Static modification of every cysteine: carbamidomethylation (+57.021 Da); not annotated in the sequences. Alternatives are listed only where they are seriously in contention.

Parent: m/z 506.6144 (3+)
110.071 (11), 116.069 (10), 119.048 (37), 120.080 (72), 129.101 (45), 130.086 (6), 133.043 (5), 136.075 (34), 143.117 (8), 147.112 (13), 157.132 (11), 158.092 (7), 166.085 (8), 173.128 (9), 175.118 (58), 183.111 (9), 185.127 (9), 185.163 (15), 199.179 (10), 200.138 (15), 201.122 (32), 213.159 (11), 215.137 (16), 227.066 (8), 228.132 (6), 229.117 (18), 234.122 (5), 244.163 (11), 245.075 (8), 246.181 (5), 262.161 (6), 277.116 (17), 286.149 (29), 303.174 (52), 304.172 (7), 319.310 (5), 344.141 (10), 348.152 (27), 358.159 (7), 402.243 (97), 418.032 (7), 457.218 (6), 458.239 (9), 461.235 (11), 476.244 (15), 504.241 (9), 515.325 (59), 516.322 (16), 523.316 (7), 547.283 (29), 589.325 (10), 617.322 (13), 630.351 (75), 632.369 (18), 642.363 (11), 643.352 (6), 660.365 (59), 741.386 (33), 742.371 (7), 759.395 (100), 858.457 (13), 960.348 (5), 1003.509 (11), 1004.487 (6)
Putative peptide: AKFEALVEDLVQR [secure, 99%]
Mods: none | Elemental formula: C68H112N18O21 | Calculated mass: 1516.8249 Da | Explained intensity: 74% | Bonds covered: 10 of 12 | Residues whose order the peaks leave open: A1-K2, F3-E4
Identified fragments:
110.071 11 unassigned
116.069 10 unassigned
119.048 37 unassigned
120.080 72 F immonium
129.101 45 unassigned
130.086 6 unassigned
133.043 5 unassigned
136.075 34 unassigned
143.117 8 unassigned
147.112 13 unassigned
157.132 11 int(AL-CO)
158.092 7 y1-NH3
166.085 8 unassigned
173.128 9 unassigned
175.118 58 y1
183.111 9 b2-NH3
185.127 9 int(AL)
185.163 15 int(LV-CO)
199.179 10 unassigned
200.138 15 b2
201.122 32 int(VE-CO)
213.159 11 int(LV)
215.137 16 unassigned
227.066 8 int(ED-H2O)
228.132 6 int(VQ)
229.117 18 int(VE)
234.122 5 unassigned
244.163 11 unassigned
245.075 8 int(ED)
246.181 5 unassigned
262.161 6 unassigned
277.116 17 int(FE)
286.149 29 y2-NH3
303.174 52 y2
304.172 7 unassigned
319.310 5 unassigned
344.141 10 int(VED)
348.152 27 int(FEA)
358.159 7 int(EDL)
402.243 97 y3
418.032 7 unassigned
457.218 6 unassigned
458.239 9 b4-H2O
461.235 11 int(FEAL)
476.244 15 b4
504.241 9 unassigned
515.325 59 y4
516.322 16 unassigned
523.316 7 unassigned
547.283 29 b5
589.325 10 unassigned
617.322 13 unassigned
630.351 75 y5
632.369 18 a6
642.363 11 b6-H2O
643.352 6 unassigned
660.365 59 b6
741.386 33 y6-H2O
742.371 7 y6-NH3
759.395 100 y6
858.457 13 y7
960.348 5 unassigned
1003.509 11 b9
1004.487 6 unassigned

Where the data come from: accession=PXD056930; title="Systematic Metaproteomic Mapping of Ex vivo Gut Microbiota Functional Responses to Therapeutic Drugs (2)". Sample details: organism: human gut metagenome; material: feces (ex vivo cultured gut microbiota). The peptides result from digestion with trypsin. Fragmentation: HCD; instrument: Orbitrap Exploris 480.